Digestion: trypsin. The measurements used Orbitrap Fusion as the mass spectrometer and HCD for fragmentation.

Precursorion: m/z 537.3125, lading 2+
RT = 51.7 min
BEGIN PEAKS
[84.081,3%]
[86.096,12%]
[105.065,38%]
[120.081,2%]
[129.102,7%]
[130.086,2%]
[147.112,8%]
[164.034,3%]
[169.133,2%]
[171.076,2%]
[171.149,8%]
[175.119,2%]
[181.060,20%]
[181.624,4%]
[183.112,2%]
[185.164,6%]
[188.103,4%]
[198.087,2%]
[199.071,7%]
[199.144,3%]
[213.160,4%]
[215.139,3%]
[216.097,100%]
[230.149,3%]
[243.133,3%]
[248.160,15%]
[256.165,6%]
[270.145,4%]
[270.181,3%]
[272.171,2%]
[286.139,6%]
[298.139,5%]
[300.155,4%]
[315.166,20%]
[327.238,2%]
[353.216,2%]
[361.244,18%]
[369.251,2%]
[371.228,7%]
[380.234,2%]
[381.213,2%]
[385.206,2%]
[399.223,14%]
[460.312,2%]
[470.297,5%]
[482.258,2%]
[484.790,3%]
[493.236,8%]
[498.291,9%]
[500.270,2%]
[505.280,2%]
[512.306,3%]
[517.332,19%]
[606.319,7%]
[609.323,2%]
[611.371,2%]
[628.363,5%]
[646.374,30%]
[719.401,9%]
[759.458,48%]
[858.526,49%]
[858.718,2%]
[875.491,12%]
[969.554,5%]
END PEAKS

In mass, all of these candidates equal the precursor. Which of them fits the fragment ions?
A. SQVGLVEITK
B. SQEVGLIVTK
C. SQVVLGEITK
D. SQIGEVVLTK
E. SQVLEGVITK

Answer E: SQVLEGVITK. Matched b and y ions per candidate: 8 for A, 5 for B, 8 for C, 6 for D and 11 for E.

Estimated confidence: 99%
Fragment matches:
84.081  imm(K-NH3)
86.096  imm(L/I)
129.102  y1-H2O
130.086  y1-NH3
147.112  y1
185.164  internal VL-CO
188.103  a2
198.087  b2-H2O
199.071  b2-NH3
213.160  internal VL
215.139  internal IT
216.097  b2
230.149  y2-H2O
243.133  internal LE
248.160  y2
270.181  internal GVI
286.139  internal EGV
298.139  b3-NH3
300.155  internal LEG
315.166  b3
361.244  y3
371.228  y7-H2O++
380.234  y7++
399.223  internal VLEG
460.312  y4
484.790  y9-H2O++
517.332  y5
628.363  y6-H2O
646.374  y6
759.458  y7
858.526  y8
969.554  y9-NH3